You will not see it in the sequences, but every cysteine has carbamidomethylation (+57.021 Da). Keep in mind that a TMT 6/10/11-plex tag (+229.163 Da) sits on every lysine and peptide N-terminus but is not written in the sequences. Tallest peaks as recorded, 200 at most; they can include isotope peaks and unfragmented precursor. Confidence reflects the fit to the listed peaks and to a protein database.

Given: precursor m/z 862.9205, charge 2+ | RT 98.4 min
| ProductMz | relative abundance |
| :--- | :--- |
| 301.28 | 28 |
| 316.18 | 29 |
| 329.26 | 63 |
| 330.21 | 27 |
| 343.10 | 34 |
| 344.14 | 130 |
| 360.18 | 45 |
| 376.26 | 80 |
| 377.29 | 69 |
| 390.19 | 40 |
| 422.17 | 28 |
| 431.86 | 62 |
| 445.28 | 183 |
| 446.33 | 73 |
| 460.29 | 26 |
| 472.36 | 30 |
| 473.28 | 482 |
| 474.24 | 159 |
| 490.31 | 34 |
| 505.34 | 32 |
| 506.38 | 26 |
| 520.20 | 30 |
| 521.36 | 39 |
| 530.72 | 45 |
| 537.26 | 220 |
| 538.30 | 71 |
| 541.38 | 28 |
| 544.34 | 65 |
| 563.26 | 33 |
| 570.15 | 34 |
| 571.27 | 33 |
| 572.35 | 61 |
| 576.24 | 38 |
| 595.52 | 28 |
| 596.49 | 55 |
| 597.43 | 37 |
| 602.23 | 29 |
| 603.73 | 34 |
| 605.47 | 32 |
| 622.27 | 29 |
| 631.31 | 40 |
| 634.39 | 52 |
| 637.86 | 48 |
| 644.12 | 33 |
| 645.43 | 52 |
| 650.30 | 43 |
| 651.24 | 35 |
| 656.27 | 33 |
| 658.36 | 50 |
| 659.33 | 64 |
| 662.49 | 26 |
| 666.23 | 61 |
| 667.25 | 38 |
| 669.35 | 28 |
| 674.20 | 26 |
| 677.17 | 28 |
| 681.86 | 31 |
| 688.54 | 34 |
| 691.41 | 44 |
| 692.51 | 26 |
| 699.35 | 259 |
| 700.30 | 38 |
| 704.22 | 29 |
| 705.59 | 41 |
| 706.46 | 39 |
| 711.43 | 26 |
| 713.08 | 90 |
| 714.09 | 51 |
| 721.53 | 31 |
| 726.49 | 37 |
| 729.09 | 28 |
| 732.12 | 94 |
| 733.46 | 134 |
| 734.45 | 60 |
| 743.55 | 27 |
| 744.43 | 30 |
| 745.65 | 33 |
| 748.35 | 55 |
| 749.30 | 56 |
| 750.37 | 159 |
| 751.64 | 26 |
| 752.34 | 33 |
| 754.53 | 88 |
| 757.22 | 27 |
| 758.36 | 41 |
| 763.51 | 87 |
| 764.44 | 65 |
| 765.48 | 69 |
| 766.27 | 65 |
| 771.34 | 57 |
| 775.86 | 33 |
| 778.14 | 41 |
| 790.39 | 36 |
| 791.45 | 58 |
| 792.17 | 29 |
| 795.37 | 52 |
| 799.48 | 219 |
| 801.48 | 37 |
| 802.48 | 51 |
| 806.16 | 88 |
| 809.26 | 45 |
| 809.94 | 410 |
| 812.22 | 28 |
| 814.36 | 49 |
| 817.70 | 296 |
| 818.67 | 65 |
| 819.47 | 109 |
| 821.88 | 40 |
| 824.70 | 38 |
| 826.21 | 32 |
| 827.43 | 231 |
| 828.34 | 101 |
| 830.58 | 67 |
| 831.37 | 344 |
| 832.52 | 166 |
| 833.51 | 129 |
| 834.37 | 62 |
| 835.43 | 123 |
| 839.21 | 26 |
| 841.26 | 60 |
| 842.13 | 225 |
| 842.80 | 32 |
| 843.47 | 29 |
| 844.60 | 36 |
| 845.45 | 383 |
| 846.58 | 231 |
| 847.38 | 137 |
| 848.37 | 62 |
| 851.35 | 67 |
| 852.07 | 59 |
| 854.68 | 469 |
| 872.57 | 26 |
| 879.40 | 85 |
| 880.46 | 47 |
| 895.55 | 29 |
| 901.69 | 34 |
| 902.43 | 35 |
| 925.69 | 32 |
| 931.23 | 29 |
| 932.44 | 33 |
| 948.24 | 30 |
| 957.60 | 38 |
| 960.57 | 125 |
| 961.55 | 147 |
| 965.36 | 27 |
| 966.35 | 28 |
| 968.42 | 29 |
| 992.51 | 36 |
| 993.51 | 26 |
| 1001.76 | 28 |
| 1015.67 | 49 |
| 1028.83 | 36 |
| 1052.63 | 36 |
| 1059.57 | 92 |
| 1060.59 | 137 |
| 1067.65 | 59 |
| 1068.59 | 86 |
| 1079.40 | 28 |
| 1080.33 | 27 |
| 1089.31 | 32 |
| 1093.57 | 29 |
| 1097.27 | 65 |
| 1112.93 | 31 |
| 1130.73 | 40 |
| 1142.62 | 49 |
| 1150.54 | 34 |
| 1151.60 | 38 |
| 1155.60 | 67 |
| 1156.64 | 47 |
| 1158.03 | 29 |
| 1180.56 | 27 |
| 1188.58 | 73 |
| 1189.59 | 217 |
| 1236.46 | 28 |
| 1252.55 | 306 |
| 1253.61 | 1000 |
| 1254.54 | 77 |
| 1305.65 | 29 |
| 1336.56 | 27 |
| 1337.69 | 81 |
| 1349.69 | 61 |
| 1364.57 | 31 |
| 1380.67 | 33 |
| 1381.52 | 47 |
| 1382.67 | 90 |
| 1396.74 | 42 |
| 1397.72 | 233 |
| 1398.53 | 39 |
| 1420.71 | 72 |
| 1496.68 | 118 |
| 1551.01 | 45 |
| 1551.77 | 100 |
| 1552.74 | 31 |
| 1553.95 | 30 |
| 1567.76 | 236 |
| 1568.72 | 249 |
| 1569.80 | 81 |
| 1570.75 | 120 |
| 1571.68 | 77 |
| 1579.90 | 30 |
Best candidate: NEPYQVVECAMR
Reliability: confident, 99%
Mods: only the fixed ones
Formula: C70[13C]4H118N19[15N]O23S2
Calculated monoisotopic mass: 1723.8225 Da
Precursor error: +2.3 ppm
Explained intensity: 15%
Bond coverage: 7 of 11
From protein: Tetratricopeptide repeat protein 17 (TTC17, Q96AE7)
Organism: Homo sapiens
Residues the ladder does not order: Q5-V6, C9-R12
Peak annotations: {"344.14": "b1", "445.28": "a2", "473.28": "b2", "474.24": "b2 M+1", "537.26": "y4", "538.30": "y4 M+1", "666.23": "y5", "733.46": "b4", "734.45": "b4 M+1", "843.47": "b5-H2O", "960.57": "b6", "992.51": "y8", "993.51": "y8 M+1", "1059.57": "b7", "1155.60": "y9", "1156.64": "y9 M+1", "1188.58": "b8", "1252.55": "y10"}

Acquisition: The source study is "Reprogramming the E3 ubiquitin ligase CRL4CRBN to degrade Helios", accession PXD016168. Organism(s): Homo sapiens. Proteolytic enzyme: trypsin. Instrument: Orbitrap Fusion Lumos; fragmentation: CID. Fragments were measured at unit resolution, so match them within 0.5 m/z.